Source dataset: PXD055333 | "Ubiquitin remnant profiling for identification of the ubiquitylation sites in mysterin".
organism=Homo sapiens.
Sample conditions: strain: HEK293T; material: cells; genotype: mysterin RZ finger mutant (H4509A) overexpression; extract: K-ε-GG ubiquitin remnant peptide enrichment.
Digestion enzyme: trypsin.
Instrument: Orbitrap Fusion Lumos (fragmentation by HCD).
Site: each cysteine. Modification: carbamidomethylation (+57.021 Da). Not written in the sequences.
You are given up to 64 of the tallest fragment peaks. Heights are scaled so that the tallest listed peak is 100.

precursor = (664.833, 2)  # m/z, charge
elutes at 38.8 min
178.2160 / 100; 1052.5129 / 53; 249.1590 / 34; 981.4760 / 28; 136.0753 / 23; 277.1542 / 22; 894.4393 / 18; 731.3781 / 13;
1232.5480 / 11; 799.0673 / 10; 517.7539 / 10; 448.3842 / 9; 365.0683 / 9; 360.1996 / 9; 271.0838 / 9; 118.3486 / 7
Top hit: LYASYEK(gg)QGR
Match probability: 0.99
Formula: C58H89N17O19 | From protein: Ribonucleoside-diphosphate reductase large subunit (RRM1, P23921) | Observed mass: 1327.651 Da
Ion assignments: 360.1996 (y3); 731.3781 (y5); 894.4393 (y6); 981.4760 (y7); 1052.5129 (y8); 277.1542 (b2); 517.7539 (y8-H2O++); 249.1590 (a2); 136.0753 (imm. Y)